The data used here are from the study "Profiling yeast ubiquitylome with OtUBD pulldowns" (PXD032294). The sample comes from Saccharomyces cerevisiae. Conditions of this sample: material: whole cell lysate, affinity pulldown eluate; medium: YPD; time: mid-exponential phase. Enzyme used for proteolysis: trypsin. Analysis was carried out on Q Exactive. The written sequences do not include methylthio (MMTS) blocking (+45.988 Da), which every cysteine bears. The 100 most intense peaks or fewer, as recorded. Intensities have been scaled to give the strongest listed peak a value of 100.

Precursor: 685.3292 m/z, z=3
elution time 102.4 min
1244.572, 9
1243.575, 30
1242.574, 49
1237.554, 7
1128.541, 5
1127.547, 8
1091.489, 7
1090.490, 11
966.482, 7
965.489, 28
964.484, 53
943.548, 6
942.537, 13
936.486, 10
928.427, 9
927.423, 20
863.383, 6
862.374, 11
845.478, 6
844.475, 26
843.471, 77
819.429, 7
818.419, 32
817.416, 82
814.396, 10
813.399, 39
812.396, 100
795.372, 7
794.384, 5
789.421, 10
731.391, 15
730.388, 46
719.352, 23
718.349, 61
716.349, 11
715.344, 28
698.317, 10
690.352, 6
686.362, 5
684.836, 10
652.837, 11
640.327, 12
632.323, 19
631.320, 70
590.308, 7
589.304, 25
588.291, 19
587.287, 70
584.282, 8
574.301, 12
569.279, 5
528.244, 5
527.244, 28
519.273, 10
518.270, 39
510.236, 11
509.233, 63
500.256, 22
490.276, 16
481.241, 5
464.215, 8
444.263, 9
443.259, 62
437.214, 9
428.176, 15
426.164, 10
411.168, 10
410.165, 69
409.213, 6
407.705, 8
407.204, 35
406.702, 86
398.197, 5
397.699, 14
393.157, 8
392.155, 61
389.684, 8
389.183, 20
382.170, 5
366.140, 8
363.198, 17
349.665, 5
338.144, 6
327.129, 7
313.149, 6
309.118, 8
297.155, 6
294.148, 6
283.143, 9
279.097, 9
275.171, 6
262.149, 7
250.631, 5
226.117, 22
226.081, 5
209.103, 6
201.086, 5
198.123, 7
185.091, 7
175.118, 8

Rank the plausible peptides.
1) (pyro)-QGLVHAEVFYDPQSHTSR (confidence 99%)

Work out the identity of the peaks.
y1 175.118
internal PQ-CO 198.123
internal AE 201.086
internal HA 209.103
internal PQ 226.117
y4 2+ 250.631
y2 262.149
internal YD 279.097
y5 2+ 294.148
internal PQS 313.149
internal HAE 338.144
y6-NH3 2+ 349.665
y3 363.198
y7-H2O 2+ 397.699
y7-H2O 2+ 13C 398.197
y7 2+ 406.702
y7 2+ 13C 407.204
y7 2+ 13C2 407.705
b8 2+ 409.213
internal FYD 426.164
internal DPQS 428.176
internal VHAE 437.214
y8 2+ 464.215
a5 490.276
y4 500.256
b5 518.270
b5 13C 519.273
y5-H2O 569.279
y5 587.287
y5 13C 588.291
b6 589.304
b6 13C 590.308
a7 690.352
y6-NH3 698.317
y6 715.344
y6 13C 716.349
b7 718.349
b7 13C 719.352
a8 789.421
y7-H2O 794.384
y7-NH3 795.372
y7 812.396
y7 13C 813.399
y7 13C2 814.396
b8 817.416
b8 13C 818.419
b8 13C2 819.429
y8 927.423
y8 13C 928.427
a9 936.486
b9 964.484
b9 13C 965.489
y9 1090.490
y9 13C 1091.489
b10 1127.547
b10 13C 1128.541
y10 1237.554
b11 1242.574
b11 13C 1243.575
b11 13C2 1244.572

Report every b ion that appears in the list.
b5, b6, b7, b8, b9, b10 and b11.

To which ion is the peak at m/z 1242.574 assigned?
m/z 1242.574 is identified as b11, representing the first 11 residues (QGLVHAEVFYD), charge 1+.